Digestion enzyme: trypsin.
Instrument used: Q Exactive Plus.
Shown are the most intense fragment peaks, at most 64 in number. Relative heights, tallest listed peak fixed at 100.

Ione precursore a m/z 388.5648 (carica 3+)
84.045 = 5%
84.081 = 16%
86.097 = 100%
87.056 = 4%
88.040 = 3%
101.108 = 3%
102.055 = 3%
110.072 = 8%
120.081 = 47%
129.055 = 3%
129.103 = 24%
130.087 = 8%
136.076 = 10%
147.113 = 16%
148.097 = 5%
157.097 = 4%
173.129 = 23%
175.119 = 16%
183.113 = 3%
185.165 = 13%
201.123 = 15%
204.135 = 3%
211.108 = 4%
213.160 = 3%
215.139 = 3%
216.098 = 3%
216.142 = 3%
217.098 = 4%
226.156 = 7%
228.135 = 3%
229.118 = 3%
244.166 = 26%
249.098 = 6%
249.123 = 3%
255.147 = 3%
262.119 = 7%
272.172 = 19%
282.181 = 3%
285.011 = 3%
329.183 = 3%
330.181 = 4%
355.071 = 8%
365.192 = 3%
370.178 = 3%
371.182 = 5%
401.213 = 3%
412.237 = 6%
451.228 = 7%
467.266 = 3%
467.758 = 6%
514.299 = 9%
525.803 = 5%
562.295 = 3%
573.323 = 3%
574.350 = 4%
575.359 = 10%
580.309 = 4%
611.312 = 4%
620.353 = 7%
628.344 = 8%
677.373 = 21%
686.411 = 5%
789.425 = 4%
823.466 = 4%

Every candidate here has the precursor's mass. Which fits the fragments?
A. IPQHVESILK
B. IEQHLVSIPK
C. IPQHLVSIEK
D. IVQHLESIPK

Chosen: D (IVQHLESIPK).

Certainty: almost certain
Peak identities: 84.045 -> imm(E-H2O), 84.081 -> imm(K-NH3), 86.097 -> imm(L/I), 101.108 -> imm(K), 102.055 -> imm(E), 110.072 -> imm(H), 129.103 -> y1-H2O, 130.087 -> y1-NH3, 147.113 -> y1, 185.165 -> a2, 213.160 -> b2, 226.156 -> y2-H2O, 244.166 -> y2, 365.192 -> int(VQH), 412.237 -> y7++, 467.266 -> y8-H2O++, 467.758 -> y8-NH3++, 525.803 -> y9++, 573.323 -> y5, 686.411 -> y6, 789.425 -> b7-H2O, 823.466 -> y7